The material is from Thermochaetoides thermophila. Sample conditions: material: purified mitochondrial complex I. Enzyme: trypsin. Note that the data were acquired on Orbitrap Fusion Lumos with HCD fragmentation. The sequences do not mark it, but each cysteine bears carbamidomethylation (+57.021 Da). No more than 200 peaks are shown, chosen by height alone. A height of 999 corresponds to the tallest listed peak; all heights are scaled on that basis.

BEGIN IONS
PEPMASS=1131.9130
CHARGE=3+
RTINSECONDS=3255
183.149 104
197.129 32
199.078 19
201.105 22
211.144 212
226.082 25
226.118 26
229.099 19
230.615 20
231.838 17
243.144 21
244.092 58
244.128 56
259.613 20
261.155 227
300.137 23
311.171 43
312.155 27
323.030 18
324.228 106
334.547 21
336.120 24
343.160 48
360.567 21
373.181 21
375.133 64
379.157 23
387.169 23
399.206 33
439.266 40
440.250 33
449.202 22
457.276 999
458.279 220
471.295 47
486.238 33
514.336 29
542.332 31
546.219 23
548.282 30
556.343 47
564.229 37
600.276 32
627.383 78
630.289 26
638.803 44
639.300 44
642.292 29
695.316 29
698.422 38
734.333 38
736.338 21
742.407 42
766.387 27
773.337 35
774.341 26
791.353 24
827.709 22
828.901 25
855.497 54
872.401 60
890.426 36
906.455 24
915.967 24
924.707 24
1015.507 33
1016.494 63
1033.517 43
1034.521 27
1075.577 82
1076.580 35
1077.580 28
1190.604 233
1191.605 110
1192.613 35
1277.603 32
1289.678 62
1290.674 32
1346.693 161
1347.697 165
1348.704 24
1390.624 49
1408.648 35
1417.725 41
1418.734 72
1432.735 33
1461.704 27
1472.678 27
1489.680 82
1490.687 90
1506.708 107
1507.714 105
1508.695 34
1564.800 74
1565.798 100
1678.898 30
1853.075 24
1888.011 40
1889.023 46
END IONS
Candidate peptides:
1. QKQYSPMAVNEMVPLIFAGVN[+0.9840]GYLDAVPVNK 99%
Modified residues: deamidation on N21
Theoretical neutral mass: 3392.7149 Da
Mass error: +0.7 ppm
Observed mass: 3392.717 Da
What each peak is: y_2 = 261.155; y_4 = 457.276; y_5 = 556.343; y_6 = 627.383; y_7 = 742.407; y_8 = 855.497; y_10 = 1075.577; y_11 = 1190.604; y_12 = 1289.678; y_13 = 1346.693; y_14 = 1417.725; y_15 = 1564.800; y_18 = 1888.011; b_4 = 548.282; b_9 = 1033.517; b_11^2 = 638.803; b_13 = 1506.708; y_2-18 = 243.144; y_2-17 = 244.128; y_4-18 = 439.266; y_4-17 = 440.250; b_9-18 = 1015.507; b_9-17 = 1016.494; b_11-17^2 = 630.289; b_12-17 = 1390.624; b_12-18^2 = 695.316; b_13-17 = 1489.680; b_16-18^2 = 906.455; internal PL-28 = 183.149; internal VP = 197.129; internal PM-28 = 201.105; internal PL = 211.144; internal NE-18 = 226.082; internal PM = 229.099; internal NE = 244.092; internal PMA = 300.137; internal PVN = 311.171; internal PLI = 324.228; internal N[+0.9840]GY = 336.120; internal VNE = 343.160; internal NEM = 375.133; internal SPMA = 387.169; internal PMAV = 399.206; internal N[+0.9840]GYL = 449.202; internal PLIF = 471.295; internal PLIFA = 542.332; internal PMAVNE = 642.292; y_4 13C = 458.279; b_11^2 13C = 639.300; b_9 13C = 1034.521; y_10 13C = 1076.580; y_10 13C2 = 1077.580; y_11 13C = 1191.605; y_11 13C2 = 1192.613; y_12 13C = 1290.674; y_13 13C = 1347.697; y_13 13C2 = 1348.704; b_13-17 13C = 1490.687; b_13 13C = 1507.714; y_15 13C = 1565.798; y_18 13C = 1889.023